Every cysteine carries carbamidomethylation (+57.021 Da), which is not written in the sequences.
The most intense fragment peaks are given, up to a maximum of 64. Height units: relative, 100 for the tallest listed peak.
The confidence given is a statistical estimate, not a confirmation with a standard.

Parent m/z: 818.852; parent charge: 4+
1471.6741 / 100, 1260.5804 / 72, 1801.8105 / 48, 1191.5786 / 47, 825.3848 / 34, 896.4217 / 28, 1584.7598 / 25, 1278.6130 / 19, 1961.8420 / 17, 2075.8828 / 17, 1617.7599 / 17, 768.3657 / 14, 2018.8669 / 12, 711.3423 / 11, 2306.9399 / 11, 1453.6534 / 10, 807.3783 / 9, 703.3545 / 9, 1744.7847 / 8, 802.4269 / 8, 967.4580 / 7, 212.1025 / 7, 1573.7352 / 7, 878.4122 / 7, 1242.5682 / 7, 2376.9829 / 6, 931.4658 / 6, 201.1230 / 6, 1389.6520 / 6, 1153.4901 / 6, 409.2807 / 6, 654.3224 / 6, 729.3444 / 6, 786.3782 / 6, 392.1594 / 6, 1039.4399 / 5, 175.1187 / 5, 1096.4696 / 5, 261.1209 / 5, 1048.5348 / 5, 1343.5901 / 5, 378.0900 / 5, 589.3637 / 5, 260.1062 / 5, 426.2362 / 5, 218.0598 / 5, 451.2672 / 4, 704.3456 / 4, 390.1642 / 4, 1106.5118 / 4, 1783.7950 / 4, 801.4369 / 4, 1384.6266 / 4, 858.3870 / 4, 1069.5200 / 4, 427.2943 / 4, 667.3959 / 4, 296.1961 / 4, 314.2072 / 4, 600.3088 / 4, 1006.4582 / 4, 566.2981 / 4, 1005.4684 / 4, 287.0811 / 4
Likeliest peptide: TPGVAGGGGGGGAADDGGCGCLPNPGTFEECHRK [very strong]
Elemental formula: C131H202N44O49S3
Matched intensity: 66%
Bonds covered: 20 of 33
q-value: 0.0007
Organism: Cricetulus griseus
Stretches of unproven order: T1-A5, P23-N24, P25-G26, C31-K34
Annotated peaks: 212.1025: int. PN; 218.0598: int. GC; 378.0900: int. CGC; 426.2362: b5; 600.3088: y4; 654.3224: b9; 711.3423: b10; 729.3444: y5; 768.3657: b11; 807.3783: b12-18; 825.3848: b12; 858.3870: y6; 878.4122: b13-18; 896.4217: b13; 967.4580: b14; 1005.4684: y7; 1106.5118: y8; 1242.5682: y10-18; 1260.5804: y10; 1453.6534: y12-18; 1471.6741: y12; 1584.7598: y13; 1744.7847: y14; 1783.7950: y15-18; 1801.8105: y15; 1961.8420: y16; 2018.8669: y17; 2075.8828: y18; 2376.9829: y21

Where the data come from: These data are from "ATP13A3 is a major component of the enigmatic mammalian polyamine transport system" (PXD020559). This sample is of Cricetulus griseus origin. Recorded for this sample: strain: CHO cells; material: cells; extract: membrane fraction. Digestion: trypsin. Mass spectrometer used: Q Exactive HF. The software merged each recognised isotope cluster into one peak at charge 1.